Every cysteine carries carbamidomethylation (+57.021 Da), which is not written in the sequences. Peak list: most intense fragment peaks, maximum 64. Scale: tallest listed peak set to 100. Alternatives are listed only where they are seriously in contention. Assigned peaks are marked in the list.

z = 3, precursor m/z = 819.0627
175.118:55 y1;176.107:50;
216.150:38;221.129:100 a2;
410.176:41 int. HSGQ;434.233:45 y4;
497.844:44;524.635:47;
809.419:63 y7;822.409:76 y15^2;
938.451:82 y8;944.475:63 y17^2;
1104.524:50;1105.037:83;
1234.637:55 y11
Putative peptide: FTDGFMIHSGQPAKEFIDSATR
Certainty: strong, 90%
Close rivals: none in contention
Mods: none | Chemical formula: C109H163N29O34S | Mass error: +1.0 ppm | Share of listed intensity explained: 65% | Bonds covered: 7 of 21 | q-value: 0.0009 | Source protein: 40S ribosomal protein S3 (ASPBRDRAFT_155391, A0A1L9UFR2) | Measured neutral mass: 2454.166 Da

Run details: Sampled organism(s): Aspergillus brasiliensis CBS 101740. The sample: strain: CBS 101740; material: conidia; treatment: pulsed light; dose: 1.24 J/cm2. Digestion of the proteins employed trypsin. The mass spectrometer was Q Exactive HF.